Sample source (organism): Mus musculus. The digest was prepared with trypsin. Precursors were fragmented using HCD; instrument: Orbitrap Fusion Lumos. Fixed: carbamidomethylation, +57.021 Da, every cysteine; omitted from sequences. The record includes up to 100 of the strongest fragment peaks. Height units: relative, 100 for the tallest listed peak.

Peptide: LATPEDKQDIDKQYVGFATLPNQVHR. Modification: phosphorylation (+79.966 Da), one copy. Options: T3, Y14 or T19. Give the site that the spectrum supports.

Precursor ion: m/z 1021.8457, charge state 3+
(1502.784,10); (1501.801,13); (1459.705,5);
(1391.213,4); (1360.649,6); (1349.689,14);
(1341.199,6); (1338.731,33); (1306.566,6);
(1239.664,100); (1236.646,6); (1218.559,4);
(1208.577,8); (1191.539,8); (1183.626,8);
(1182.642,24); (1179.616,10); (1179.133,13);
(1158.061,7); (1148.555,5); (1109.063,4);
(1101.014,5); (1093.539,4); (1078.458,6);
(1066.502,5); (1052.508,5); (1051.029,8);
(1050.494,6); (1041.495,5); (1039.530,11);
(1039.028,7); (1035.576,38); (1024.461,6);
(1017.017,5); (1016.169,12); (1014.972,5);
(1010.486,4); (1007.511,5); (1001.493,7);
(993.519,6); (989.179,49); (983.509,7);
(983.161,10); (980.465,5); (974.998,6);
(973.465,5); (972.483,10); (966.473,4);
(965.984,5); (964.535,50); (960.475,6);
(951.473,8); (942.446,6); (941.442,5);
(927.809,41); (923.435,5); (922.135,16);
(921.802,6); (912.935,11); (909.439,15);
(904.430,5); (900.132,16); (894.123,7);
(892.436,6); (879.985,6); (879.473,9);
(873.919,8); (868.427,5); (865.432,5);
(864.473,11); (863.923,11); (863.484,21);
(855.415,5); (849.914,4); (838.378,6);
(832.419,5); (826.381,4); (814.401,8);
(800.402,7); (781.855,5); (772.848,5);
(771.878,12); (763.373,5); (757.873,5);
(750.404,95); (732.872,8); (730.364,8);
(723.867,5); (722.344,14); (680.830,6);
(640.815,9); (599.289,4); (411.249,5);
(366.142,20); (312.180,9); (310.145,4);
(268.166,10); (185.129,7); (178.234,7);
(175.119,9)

The location is T3: LAT[Phospho]PEDKQDIDKQYVGFATLPNQVHR. Looking at b(3) at 366.142, y(20)²⁺ at 1179.133 and y(23)²⁺ at 1349.689, the match is with T3, not with Y14. Take y(8) at 964.535, y(9) at 1035.576 and y(11) at 1239.664: this evidence fits T3 and not T19.

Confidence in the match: secure
Ions assigned:
1239.664  y(11)
750.404  y(6)
964.535  y(8)
989.179  p-H3PO4³⁺
1035.576  y(9)
1338.731  y(12)
1182.642  y(10)
863.484  y(7)
366.142  b(3)
900.132  y(23)³⁺
1349.689  y(23)²⁺
1179.133  y(20)²⁺
1501.801  y(13)
1016.169  p-NH3³⁺
912.935  b(15)²⁺
268.166  b(3)-H3PO4
312.180  y(2)
175.119  y(1)
879.473  y(15)²⁺
1208.577  b(11)-H3PO4
732.872  b(13)-H3PO4²⁺
814.401  b(14)-H3PO4²⁺
1191.539  b(10)
1001.493  b(18)-H3PO4²⁺
185.129  b(2)
1050.494  b(18)²⁺
1306.566  b(11)
892.436  b(16)-H3PO4²⁺
1236.646  y(21)²⁺
1078.458  b(9)
941.442  b(16)²⁺
965.984  b(17)-H3PO4²⁺
1101.014  b(19)²⁺
781.855  b(13)²⁺
980.465  b(9)-H3PO4
1014.972  b(17)²⁺
1041.495  b(18)-H2O²⁺
1148.555  b(20)-H2O²⁺
772.848  b(13)-H2O²⁺
411.249  y(3)
865.432  b(8)-H3PO4
1391.213  y(24)-H3PO4²⁺